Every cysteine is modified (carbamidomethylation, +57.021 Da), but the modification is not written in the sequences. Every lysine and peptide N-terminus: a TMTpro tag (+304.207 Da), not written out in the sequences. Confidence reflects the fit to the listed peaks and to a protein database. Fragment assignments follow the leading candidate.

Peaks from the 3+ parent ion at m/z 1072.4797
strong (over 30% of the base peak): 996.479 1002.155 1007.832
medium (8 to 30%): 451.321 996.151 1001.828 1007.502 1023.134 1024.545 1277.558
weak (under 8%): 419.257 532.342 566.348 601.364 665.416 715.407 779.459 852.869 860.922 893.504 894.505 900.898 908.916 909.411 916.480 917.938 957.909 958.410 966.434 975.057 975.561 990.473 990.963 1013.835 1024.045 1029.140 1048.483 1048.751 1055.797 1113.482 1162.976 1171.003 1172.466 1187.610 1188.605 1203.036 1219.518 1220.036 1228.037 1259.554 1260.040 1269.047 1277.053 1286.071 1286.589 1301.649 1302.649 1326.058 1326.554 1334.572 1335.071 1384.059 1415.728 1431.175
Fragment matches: 451.321 y1; 566.348 y2; 665.416 y3; 779.459 y4; 893.504 y5; 1024.545 y6; 1187.610 y7; 1301.649 y8; 419.257 b1; 532.342 b2; 601.364 b3-H3PO4; 715.407 b4-H3PO4; 894.505 y5 isotope; 1302.649 y8 isotope
Candidates:
  NLS[+79.9663]NS[+79.9663]NNHNNNNINYMNNVDK, 99%
PTMs: phosphorylation on S3 and phosphorylation on S5 | Formula: C113[13C]14H203N37[15N]4O50P2S | Precursor error: +0.7 ppm | Cleavages seen: 10 of 20 | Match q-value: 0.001 | Species: Plasmodium falciparum

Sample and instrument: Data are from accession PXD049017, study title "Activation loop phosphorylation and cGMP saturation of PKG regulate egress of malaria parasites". Biological source: Plasmodium falciparum 3D7. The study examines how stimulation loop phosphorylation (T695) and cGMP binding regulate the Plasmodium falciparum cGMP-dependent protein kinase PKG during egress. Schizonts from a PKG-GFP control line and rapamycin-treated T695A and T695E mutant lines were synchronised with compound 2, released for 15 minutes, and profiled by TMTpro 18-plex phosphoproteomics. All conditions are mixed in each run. Saponin-lysed schizonts, urea extraction, LysC/trypsin digestion, TMTpro 18-plex labelling, SMOAC (TiO2 and Fe-NTA) phosphopeptide enrichment, high-pH reversed-phase fractionation; nanoLC on 50 cm EASY-Spray column, Orbitrap DDA with HCD MS2 and SPS MS3. Conditions of this sample: strain: 3D7; material: schizonts; treatment: compound 2 for 2 h then washout for 15 min; extract: phosphopeptides (SMOAC TiO2 and Fe-NTA), high pH reversed-phase fraction; tmt mix: PKG-GFP control, pkg T695A and pkg T695E lines (rapamycin treated), 3 biological x 2 technical replicates; fraction: 4. The digest was prepared with trypsin. MS2 spectra: CID, acquired on Orbitrap Eclipse.